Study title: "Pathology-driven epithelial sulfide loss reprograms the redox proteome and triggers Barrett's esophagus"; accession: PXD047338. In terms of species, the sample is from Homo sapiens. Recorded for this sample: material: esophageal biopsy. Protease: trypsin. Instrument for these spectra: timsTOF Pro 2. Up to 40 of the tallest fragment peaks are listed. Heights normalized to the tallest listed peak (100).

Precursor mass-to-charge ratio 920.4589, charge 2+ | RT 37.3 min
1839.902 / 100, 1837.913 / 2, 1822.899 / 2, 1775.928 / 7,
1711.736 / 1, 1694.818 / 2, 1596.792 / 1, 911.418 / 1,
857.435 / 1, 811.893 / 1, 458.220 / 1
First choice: KDVDAAYM(ox)NKVELEAK [toss-up, 60%]
Neutral mass: 1838.903 Da
Marked peaks:
ion	m/z
b_4	458.220
b_14^2	811.893
y_14	1596.792
y_15-NH3	1694.818